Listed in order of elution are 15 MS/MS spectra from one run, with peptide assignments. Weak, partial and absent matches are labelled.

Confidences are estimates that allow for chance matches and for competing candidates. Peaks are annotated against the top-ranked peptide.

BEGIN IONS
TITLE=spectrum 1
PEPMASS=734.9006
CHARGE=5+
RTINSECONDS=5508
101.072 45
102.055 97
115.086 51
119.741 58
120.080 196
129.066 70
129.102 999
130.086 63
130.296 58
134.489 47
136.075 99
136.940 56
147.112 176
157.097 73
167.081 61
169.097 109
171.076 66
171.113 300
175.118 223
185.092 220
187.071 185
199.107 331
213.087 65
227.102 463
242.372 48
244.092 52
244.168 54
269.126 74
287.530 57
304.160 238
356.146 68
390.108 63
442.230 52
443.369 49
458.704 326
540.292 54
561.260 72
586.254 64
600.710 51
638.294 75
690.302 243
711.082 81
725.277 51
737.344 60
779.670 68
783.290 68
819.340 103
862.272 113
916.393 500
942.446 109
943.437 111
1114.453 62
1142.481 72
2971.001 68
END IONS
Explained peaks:
101.07: a1
102.06: Imm-E
175.12: y1
304.16: y2
356.15: internal EPE
458.70: y7(2+)
561.26: y4
690.30: y5
725.28: b20(3+)
819.34: y6
916.39: y7
1142.48: y9
First choice: QRSDDES(+79.97)PSTSSGSSDADQRDPAAPEPEEQEER with an M+1 precursor
How sure: 40%
Also possible: QRS(+79.97)DDESPSTSSGSSDADQRDPAAPEPEEQEER with an M+1 precursor - 20%; QRSDDESPS(+79.97)TSSGSSDADQRDPAAPEPEEQEER with an M+1 precursor - 5%; QRSDDESPSTS(+79.97)SGSSDADQRDPAAPEPEEQEER with an M+1 precursor - 5%

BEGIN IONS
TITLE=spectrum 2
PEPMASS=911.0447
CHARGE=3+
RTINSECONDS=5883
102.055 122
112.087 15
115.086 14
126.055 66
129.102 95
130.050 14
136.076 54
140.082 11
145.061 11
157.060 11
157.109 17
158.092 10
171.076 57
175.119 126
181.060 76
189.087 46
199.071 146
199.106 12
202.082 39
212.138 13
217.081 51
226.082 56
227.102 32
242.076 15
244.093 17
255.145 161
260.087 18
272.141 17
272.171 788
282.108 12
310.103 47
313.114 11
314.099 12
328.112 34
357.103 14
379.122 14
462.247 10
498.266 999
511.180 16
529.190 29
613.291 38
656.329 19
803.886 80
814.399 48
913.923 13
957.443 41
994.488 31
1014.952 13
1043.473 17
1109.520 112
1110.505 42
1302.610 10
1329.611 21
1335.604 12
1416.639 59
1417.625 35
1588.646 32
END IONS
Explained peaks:
102.06: a1
112.09: Imm-R-NH3
136.08: Imm-Y
145.06: internal SG
157.11: y1-H2O
158.09: y1-NH3
175.12: y1
189.09: a2
199.07: b2-H2O
199.11: internal PE-CO
202.08: internal NS
217.08: b2
226.08: internal EN-H2O
227.10: internal PE
242.08: internal SGD-H2O
244.09: internal EN
255.15: y2-NH3
260.09: internal SGD
272.17: y2
328.11: b3-H2O
498.27: y4
529.19: b5-H2O
613.29: y5
656.33: y11(2+)
803.89: y14-H3PO4(2+)
957.44: y17-H3PO4(2+)
1043.47: y19-H3PO4(2+)
First choice: ESENSGDSGYPS(+79.97)EKRGELDDPEPR with an M+1 precursor
How sure: 85%
PTMs: phosphorylation on S12 | Calculated monoisotopic mass: 2729.1090 Da | Matched intensity: 76% | Bonds covered: 6 of 23 | Protein: Eukaryotic elongation factor 2 kinase (EEF2K, O00418) | Position in protein: 434-457 | Order not shown by the fragments: E1-S2, E3-E13, K14-D19, P21-E22

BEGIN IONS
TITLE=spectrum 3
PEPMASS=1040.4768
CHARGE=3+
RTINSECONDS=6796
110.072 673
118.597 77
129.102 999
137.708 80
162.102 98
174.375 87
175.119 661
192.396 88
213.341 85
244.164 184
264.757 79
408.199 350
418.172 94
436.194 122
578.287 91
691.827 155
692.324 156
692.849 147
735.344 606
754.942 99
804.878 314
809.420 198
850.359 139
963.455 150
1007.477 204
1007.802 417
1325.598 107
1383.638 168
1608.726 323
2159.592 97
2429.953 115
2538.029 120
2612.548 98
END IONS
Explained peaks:
110.07: Imm-H
175.12: y1
436.19: internal PGSGH
691.83: y13(2+)
692.32: y13(2+) M+1
735.34: y6
804.88: y15(2+)
809.42: b8-H3PO4
963.46: y8
1007.48: p-H3PO4(3+)
1608.73: y15
First choice: KTPEGRAS(+79.97)PAPGSGHPEGPGAHLDMNSLDR with an M+1 precursor
How sure: 40%
Also possible: KT(+79.97)PEGRASPAPGSGHPEGPGAHLDMNSLDR with an M+1 precursor - 15%

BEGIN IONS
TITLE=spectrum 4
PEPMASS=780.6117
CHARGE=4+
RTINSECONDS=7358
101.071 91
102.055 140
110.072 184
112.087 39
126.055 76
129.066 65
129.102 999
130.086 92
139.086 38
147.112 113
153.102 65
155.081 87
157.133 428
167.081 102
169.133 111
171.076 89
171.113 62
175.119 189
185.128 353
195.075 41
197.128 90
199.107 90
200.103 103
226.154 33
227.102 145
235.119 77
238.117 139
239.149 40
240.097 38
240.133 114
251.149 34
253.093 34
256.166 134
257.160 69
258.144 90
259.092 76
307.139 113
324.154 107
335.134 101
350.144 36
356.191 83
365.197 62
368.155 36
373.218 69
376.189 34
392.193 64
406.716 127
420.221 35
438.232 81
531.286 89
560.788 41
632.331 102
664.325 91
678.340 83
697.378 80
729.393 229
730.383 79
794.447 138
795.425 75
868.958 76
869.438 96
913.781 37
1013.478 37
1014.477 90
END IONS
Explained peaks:
102.06: Imm-E
112.09: Imm-R-NH3
157.13: a2
175.12: y1
185.13: b2
200.10: internal AAG
256.17: b3
356.19: y3-NH3
365.20: y7(2+)
373.22: y3
406.72: y8-H3PO4(2+)
420.22: internal PAPGP
531.29: y5
560.79: y12-H3PO4(2+)
632.33: y6
729.39: y7
869.44: y9-H3PO4
First choice: ALAAGADS(+79.97)PKTEEARPSPAPGPGT(+79.97)PTGTPTR with an M+1 precursor
How sure: 45%
Also possible: ALAAGADSPKTEEARPS(+79.97)PAPGPGT(+79.97)PTGTPTR with an M+1 precursor - 40%
Protein: TBC1 domain family member 10B (TBC1D10B, Q4KMP7) | Position in protein: 125-155

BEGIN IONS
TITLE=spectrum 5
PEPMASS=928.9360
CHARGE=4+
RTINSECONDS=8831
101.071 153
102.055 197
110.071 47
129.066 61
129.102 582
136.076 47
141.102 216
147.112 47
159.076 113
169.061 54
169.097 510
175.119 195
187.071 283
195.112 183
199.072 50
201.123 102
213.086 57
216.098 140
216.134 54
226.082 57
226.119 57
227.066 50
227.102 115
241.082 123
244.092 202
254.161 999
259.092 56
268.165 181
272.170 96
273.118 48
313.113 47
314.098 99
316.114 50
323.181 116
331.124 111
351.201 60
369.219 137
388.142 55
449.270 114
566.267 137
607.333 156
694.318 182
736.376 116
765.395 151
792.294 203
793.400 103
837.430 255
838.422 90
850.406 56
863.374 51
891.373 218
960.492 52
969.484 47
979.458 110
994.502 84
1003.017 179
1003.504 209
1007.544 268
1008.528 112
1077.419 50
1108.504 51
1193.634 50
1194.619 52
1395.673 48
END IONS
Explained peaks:
101.07: Imm-Q
102.06: Imm-E
129.10: y1-H2O
141.10: internal PA-CO
147.11: y1
159.08: internal SA
169.06: internal GE-H2O
169.10: internal PA
187.07: internal GE
201.12: internal VT
216.10: internal SQ
216.13: y4-H2O(2+)
241.08: internal EE-H2O
244.09: internal QD
254.16: b2
259.09: internal EE
268.17: internal PAV
273.12: internal GSQ
313.11: internal SQD-H2O
316.11: internal GEE
323.18: b3-H3PO4
331.12: internal SQD
388.14: b6-NH3(2+)
449.27: y4
566.27: b5-H3PO4
607.33: y6
694.32: b6-H3PO4
736.38: y7
792.29: b6
793.40: b7-H3PO4
837.43: y8
850.41: b8-H3PO4
863.37: a7
891.37: b7
979.46: b9-H3PO4
994.50: y20-NH3(2+)
1003.02: y20(2+)
1007.54: y10
1077.42: b9
1108.50: b10-H3PO4
1193.63: y12
First choice: RPS(+79.97)QDQVGEEGSQDLPAVTNQNSSVGITESASSKK with an M+2 precursor
How sure: 70%
Also possible: RPS(+79.97)QDQVGEEGSQDLPAVTNQN(+0.98)SSVGITESASSKK with an M+1 precursor - 10%

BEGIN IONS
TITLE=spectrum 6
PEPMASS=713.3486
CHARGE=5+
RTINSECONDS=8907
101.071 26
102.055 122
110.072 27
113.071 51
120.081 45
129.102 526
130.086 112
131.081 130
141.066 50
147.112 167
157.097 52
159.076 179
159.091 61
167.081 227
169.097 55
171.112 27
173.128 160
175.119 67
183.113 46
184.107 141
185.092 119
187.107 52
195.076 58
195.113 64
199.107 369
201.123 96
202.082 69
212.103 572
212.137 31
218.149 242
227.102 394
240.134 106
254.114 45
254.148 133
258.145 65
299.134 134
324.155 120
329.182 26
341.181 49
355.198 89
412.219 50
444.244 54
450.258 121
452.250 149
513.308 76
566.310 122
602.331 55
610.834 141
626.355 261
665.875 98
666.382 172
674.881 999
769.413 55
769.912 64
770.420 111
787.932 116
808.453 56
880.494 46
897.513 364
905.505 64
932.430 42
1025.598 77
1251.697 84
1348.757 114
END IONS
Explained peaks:
102.06: Imm-E
129.10: y1-H2O
130.09: y1-NH3
131.08: a2
141.07: b2-H2O
147.11: y1
159.08: b2
171.11: internal LG
184.11: internal PN-CO
195.11: internal PP
199.11: internal TP
201.12: y2-NH3
212.10: internal PN
218.15: y2
227.10: internal PE
240.13: internal EK-H2O
254.15: b3-H2O
258.15: internal EK
324.16: internal PEP
329.18: b4
355.20: internal PEK
412.22: b5-H2O
444.24: y4
450.26: y12(3+)
452.25: internal PPEK
513.31: y9(2+)
626.36: y11(2+)
665.88: y12-H2O(2+)
666.38: y12-H2O(2+) M+1
674.88: y12(2+)
787.93: y14(2+)
880.49: y8-NH3
897.51: y8
1025.60: y9
1251.70: y11
1348.76: y12
First choice: ASLGTGTAS(+79.97)PRTSLEVS(+79.97)PNPEPPEKPVRTPEAK with an M+2 precursor
How sure: 45%
Also possible: ASLGTGT(+79.97)ASPRTSLEVS(+79.97)PNPEPPEKPVRTPEAK with an M+2 precursor - 5%; ASLGTGTASPRTS(+79.97)LEVS(+79.97)PNPEPPEKPVRTPEAK with an M+2 precursor - 5%; ASLGTGTAS(+79.97)PRTS(+79.97)LEVSPNPEPPEKPVRTPEAK with an M+2 precursor - 5%

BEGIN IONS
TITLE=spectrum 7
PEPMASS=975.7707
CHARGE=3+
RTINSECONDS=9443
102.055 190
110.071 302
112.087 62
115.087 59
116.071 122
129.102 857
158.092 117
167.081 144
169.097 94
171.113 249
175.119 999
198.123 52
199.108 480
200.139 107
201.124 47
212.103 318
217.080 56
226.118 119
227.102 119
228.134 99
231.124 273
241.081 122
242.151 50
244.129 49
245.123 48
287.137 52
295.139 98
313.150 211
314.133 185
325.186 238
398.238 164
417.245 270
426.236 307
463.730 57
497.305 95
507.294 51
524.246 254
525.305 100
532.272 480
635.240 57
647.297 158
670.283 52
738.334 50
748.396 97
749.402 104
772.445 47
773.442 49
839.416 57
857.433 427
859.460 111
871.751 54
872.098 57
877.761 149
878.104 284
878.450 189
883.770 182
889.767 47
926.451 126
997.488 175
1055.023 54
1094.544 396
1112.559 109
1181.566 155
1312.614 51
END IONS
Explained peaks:
102.06: Imm-E
110.07: Imm-H
112.09: Imm-R-NH3
158.09: y1-NH3
169.10: internal PA
171.11: a2
175.12: y1
199.11: b2
200.14: internal NL-CO
212.10: internal PN
217.08: internal SE
228.13: internal NL
244.13: internal DK
287.14: y2-NH3
295.14: b3-H2O
313.15: b3
314.13: internal PSE
325.19: internal PNL
398.24: a4
417.25: y3
426.24: b4
463.73: y8-H3PO4(2+)
497.31: a5
507.29: b5-H2O
525.31: b5
532.27: y4
647.30: y5
772.45: b7-H2O
773.44: b7-H2O M+1
857.43: y7
926.45: y8-H3PO4
997.49: y9-H3PO4
1094.54: y10-H3PO4
1312.61: y12-H3PO4
First choice: TPNLVKHS(+79.97)PSEDKMSPAS(+79.97)PIDDIER with an M+2 precursor
How sure: 85%
Also possible: TPNLVKHSPS(+79.97)EDKMSPAS(+79.97)PIDDIER with an M+2 precursor - 15%
PTMs: phosphorylation on S8 and phosphorylation on S18 | Calculated monoisotopic mass: 2922.2872 Da | Matched intensity: 63% | Bonds covered: 9 of 24 | Protein: ELL-associated factor 2 (EAF2, Q96CJ1) | Position in protein: 137-161 | Order not shown by the fragments: T1-P2, K6-S18, P19-I20, I23-E24

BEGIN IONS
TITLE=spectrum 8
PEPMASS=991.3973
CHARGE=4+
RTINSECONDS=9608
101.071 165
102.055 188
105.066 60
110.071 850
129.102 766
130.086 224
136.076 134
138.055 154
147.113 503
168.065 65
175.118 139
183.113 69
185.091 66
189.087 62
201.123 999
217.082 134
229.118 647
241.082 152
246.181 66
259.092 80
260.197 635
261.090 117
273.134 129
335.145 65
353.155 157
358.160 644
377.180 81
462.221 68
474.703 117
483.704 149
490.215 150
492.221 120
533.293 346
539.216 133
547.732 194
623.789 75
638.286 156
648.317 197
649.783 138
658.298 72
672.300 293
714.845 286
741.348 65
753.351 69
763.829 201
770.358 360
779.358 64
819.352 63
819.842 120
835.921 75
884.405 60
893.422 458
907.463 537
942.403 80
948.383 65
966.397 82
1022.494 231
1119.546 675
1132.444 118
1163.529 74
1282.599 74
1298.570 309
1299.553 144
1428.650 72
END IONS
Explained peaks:
101.07: Imm-Q
102.06: Imm-E
110.07: Imm-H
136.08: Imm-Y
175.12: y1
335.15: b3-H2O
353.16: b3
462.22: a4
474.70: b9-H2O(2+)
483.70: b9(2+)
490.22: b4
539.22: b10-NH3(2+)
547.73: b10(2+)
638.29: y6
907.46: y9
948.38: b9-H2O
966.40: b9
1022.49: y10
1119.55: y11
1282.60: y12
First choice: SQHHSSTSNQET(+79.97)SDSEMEMEAEHYPN(+0.98)GVLGSMSTR with an M+1 precursor
How sure: 90%
PTMs: phosphorylation on T12 and deamidation on N26 | Calculated monoisotopic mass: 3960.5510 Da | Matched intensity: 31% | Bonds covered: 10 of 34 | Protein: Ran-binding protein 10 (RANBP10, Q6VN20) | Position in protein: 439-473 | Order not shown by the fragments: S1-H3, S5-N9, E11-H23, G27-L29, G30-T34

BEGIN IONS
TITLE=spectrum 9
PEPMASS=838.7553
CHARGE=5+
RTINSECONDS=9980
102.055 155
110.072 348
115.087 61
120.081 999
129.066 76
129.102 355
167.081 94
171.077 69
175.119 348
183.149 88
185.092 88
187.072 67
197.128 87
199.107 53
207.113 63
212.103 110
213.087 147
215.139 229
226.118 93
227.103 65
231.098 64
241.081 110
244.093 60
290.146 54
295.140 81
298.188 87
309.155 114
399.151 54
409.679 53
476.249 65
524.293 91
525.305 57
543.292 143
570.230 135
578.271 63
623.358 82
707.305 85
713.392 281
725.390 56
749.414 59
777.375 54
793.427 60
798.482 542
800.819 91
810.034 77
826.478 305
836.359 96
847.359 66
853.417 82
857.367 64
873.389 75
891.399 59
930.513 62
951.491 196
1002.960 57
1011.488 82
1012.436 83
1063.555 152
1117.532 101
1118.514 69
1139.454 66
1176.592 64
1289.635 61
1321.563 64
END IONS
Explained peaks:
102.06: Imm-E
110.07: Imm-H
120.08: Imm-F
175.12: y1
290.15: y2
399.15: internal PDAD
409.68: y6-H2O(2+)
524.29: b5-H3PO4
570.23: y9(2+)
578.27: y4
623.36: b6-H3PO4
707.31: y5
836.36: y6
891.40: b8-H2O
1139.45: y9
1321.56: y11-H3PO4
First choice: AVRQS(+79.97)VTSFPDADAFHHQVHDDDLLS(+79.97)SSEEEC(+57.02)KDR with an M+2 precursor
How sure: 30%
Also possible: AVRQS(+79.97)VTS(+79.97)FPDADAFHHQVHDDDLLSSSEEEC(+57.02)KDR with an M+2 precursor - 30%; AVRQS(+79.97)VT(+79.97)SFPDADAFHHQVHDDDLLSSSEEEC(+57.02)KDR with an M+2 precursor - 20%

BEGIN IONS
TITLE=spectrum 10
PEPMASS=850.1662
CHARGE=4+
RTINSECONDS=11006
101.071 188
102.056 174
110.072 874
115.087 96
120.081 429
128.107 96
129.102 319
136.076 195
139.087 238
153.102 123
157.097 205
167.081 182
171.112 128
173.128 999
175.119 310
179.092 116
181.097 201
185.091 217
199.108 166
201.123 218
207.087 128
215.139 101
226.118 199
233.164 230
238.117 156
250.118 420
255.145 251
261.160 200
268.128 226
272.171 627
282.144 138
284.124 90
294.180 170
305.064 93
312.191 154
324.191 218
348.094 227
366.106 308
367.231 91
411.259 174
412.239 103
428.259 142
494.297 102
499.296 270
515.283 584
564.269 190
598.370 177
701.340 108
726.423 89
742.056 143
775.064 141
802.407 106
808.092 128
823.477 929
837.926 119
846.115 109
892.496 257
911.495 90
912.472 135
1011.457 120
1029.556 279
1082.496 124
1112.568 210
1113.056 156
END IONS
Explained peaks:
101.07: Imm-Q
102.06: Imm-E
110.07: Imm-H
120.08: Imm-F
129.10: internal GV-CO
157.10: internal GV
167.08: internal PS-H2O
171.11: internal VA
173.13: a2
175.12: y1
181.10: internal PT-H2O
185.09: internal PS
199.11: internal PT
201.12: b2
215.14: internal TL
226.12: internal PQ
255.15: y2-NH3
272.17: y2
294.18: internal PTL-H2O
305.06: internal HS(+79.97)
312.19: internal PTL
348.09: internal PST(+79.97)-H2O
366.11: internal PST(+79.97)
411.26: internal PTLV
412.24: y8(2+)
428.26: y4
499.30: y5
515.28: y10-H3PO4(2+)
564.27: y10(2+)
598.37: y6
726.42: y7
823.48: y8
892.50: y9-H3PO4
1029.56: y10-H3PO4
1112.57: y21-H3PO4(2+)
First choice: TVPST(+79.97)PTLVVPHRTDGFAEAIHS(+79.97)PQVAGVPR with an M+1 precursor
How sure: 50%
Also possible: TVPS(+79.97)TPTLVVPHRTDGFAEAIHS(+79.97)PQVAGVPR with an M+1 precursor - 25%; TVPSTPT(+79.97)LVVPHRTDGFAEAIHS(+79.97)PQVAGVPR with an M+1 precursor - 10%
Protein: Nucleoprotein TPR (TPR, P12270) | Position in protein: 2133-2163

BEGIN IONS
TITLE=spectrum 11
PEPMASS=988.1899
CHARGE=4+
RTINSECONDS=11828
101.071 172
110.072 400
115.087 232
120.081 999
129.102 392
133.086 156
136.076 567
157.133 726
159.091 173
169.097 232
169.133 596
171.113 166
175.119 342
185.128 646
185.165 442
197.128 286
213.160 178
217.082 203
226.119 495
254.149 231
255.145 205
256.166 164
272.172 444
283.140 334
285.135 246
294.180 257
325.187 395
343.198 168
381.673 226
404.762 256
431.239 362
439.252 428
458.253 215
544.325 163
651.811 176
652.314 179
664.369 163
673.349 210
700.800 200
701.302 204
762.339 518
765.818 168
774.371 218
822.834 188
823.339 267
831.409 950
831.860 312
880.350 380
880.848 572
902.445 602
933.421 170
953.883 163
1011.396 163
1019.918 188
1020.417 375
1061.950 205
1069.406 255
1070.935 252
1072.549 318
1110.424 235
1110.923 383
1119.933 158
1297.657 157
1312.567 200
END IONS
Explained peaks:
101.07: Imm-Q
110.07: Imm-H
120.08: Imm-F
136.08: Imm-Y
157.13: a2
159.09: Imm-W
175.12: y1
185.13: b2
254.15: internal PVG
255.15: y2-NH3
256.17: b3
272.17: y2
283.14: internal PQG
325.19: b4-H2O
343.20: b4
458.25: y3
673.35: y5
831.41: y7
902.45: y8
1072.55: y10
1297.66: y12
First choice: ALASIYS(+79.97)PDHSSNNFSSS(+79.97)PSTPVGSPQGLAGTSQWPR with an M+2 precursor
How sure: 15%
Also possible: ALASIYS(+79.97)PDHSSNNFSSSPST(+79.97)PVGSPQGLAGTSQWPR with an M+2 precursor - 5%; ALASIYS(+79.97)PDHSSNNFSSSPSTPVGS(+79.97)PQGLAGTSQWPR with an M+2 precursor - 5%

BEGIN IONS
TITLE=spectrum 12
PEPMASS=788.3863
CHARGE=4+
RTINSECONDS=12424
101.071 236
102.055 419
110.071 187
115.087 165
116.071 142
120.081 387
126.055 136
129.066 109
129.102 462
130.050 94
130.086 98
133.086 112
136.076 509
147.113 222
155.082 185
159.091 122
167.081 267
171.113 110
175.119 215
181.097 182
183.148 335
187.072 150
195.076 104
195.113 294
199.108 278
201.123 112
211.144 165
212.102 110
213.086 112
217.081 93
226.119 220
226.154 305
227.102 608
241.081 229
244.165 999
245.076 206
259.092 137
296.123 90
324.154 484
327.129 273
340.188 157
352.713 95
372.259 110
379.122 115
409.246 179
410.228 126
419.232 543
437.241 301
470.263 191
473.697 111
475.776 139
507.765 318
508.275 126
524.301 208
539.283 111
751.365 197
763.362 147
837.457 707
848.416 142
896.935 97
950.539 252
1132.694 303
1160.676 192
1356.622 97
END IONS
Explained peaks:
102.06: Imm-E
110.07: Imm-H
129.10: y1-H2O
130.09: y1-NH3
147.11: y1
212.10: internal PGG
226.15: y2-H2O
244.17: y2
324.15: internal PPE
327.13: internal PGGD
340.19: internal PEL
352.71: b6-H2O(2+)
410.23: b7-H2O(2+)
419.23: b7(2+)
437.24: internal LPPE
470.26: y4
473.70: y8(2+)
475.78: b8(2+)
524.30: b9(2+)
539.28: y5-H3PO4
751.37: y7-H3PO4
837.46: b7
848.42: y8-H3PO4
950.54: b8
1160.68: b10
First choice: TRHLLTDLPLPPELPGGDLS(+79.97)PPDS(+79.97)PEPK with an M+2 precursor
How sure: 90%
PTMs: phosphorylation on S20 and phosphorylation on S24 | Calculated monoisotopic mass: 3147.4931 Da | Matched intensity: 48% | Bonds covered: 8 of 27 | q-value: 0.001 | Protein: Cyclin-dependent kinase 12 (CDK12, Q9NYV4) | Position in protein: 662-689 | Order not shown by the fragments: T1-D7, P11-S20, P21-S24, P25-E26

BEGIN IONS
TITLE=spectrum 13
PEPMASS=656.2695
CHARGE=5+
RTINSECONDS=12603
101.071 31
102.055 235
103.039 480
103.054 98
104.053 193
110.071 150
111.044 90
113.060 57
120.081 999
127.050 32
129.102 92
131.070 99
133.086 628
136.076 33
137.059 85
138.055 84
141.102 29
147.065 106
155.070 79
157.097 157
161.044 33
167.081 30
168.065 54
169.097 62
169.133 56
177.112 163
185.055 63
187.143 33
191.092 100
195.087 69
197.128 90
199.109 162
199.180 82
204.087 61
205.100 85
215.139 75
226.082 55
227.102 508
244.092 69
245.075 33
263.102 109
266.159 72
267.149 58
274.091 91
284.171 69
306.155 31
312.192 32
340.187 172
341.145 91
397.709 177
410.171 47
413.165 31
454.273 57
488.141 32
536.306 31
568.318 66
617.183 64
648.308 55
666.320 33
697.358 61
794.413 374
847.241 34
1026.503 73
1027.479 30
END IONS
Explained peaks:
102.06: Imm-E
104.05: Imm-M
110.07: Imm-H
120.08: Imm-F
129.10: y1-H2O
266.16: y2-H2O
284.17: y2
340.19: internal PEI
341.15: internal PEN
397.71: y7(2+)
410.17: internal FFD
413.17: internal DAPE
454.27: y4
488.14: b5-H3PO4
568.32: y5
617.18: b6-H3PO4
648.31: internal PENLGH
697.36: y6
794.41: y7
847.24: b8-H3PO4
1026.50: y9
First choice: GDMS(+79.97)DEDDENEFFDAPEIITMPENLGHK with an M+2 precursor
How sure: 85%
PTMs: phosphorylation on S4 | Calculated monoisotopic mass: 3274.2996 Da | Matched intensity: 42% | Bonds covered: 6 of 27 | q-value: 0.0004 | Protein: Oxysterol-binding protein 1 (OSBP, P22059) | Position in protein: 348-375 | Order not shown by the fragments: G1-I19, T20-M21, L25-G26, H27-K28

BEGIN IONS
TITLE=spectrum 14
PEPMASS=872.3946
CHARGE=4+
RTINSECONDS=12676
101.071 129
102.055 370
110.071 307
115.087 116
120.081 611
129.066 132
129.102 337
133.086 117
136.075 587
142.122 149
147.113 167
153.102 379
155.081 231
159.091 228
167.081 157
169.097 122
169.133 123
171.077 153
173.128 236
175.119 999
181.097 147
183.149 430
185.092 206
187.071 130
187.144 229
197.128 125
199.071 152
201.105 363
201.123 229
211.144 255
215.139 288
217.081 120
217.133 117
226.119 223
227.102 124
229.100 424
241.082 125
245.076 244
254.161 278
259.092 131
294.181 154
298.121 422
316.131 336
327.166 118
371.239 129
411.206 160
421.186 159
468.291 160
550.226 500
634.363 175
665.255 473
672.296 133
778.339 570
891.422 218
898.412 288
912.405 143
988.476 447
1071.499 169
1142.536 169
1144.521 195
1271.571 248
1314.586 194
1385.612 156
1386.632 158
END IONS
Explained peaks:
102.06: Imm-E
175.12: y1
187.14: a2
197.13: b2-H2O
215.14: b2
294.18: b3-H2O
298.12: internal SPM-H2O
316.13: internal SPM
421.19: y3
468.29: b4
550.23: y4
634.36: b6-H3PO4
665.26: y5
778.34: y6
891.42: y7
898.41: b8-H2O
988.48: y8
1144.52: b10
1314.59: y12-H3PO4
First choice: LTPRPS(+79.97)PSPMIESTPMSIAGDAT(+79.97)PLLDEMDR with an M+1 precursor
How sure: 75%
Also possible: LTPRPSPS(+79.97)PMIESTPMSIAGDAT(+79.97)PLLDEMDR with an M+1 precursor - 15%
Protein: Transcription elongation factor SPT6 (SUPT6H, Q7KZ85) | Position in protein: 1696-1726

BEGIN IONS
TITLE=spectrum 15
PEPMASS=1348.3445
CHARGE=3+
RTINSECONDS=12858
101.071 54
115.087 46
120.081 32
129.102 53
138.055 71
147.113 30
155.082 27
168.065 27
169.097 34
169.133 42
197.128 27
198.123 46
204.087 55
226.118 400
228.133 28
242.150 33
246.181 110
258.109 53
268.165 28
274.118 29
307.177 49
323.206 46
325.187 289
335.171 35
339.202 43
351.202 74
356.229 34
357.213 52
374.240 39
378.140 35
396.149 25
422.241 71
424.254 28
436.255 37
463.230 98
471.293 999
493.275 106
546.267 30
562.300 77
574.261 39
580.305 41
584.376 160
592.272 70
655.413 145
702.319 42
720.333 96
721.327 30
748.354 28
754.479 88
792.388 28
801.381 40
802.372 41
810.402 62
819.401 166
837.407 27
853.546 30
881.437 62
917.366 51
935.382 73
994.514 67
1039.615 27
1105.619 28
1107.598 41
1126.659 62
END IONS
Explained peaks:
101.07: Imm-Q
129.10: y1-H2O
147.11: y1
242.15: internal VAA
246.18: y2
258.11: b3
268.17: internal PVA
325.19: internal PVQ
339.20: internal LPQ
351.20: internal VPGP
356.23: y3-H2O
357.21: y3-NH3
374.24: y3
422.24: internal PGPVA
424.25: internal PVQV
471.29: y4
493.28: internal PGPVAA
584.38: y5
655.41: y6
754.48: y7
837.41: b9-H3PO4
853.55: y8
917.37: b9-H2O
935.38: b9
1126.66: y10
First choice: EGASS(+79.97)PVQVPGPVAASTEALLQEAQC(+57.02)SGLSWVVALPQVK with an M+2 precursor
How sure: 70%
Also possible: EGAS(+79.97)SPVQVPGPVAASTEALLQEAQC(+57.02)SGLSWVVALPQVK with an M+2 precursor - 15%
Protein: Methyl-CpG-binding domain protein 1 (MBD1, Q9UIS9) | Position in protein: 461-499

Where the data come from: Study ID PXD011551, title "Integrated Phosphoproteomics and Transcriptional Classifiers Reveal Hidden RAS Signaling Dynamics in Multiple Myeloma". The specimen is from Homo sapiens. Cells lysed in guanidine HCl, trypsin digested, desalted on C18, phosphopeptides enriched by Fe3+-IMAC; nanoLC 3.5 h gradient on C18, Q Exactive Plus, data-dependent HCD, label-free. Sample details: health: multiple myeloma; strain: MM.1S; extract: phosphopeptide enrichment (Fe3+-IMAC). The protease here was trypsin. The spectra come from Q Exactive Plus, and fragmentation was by HCD.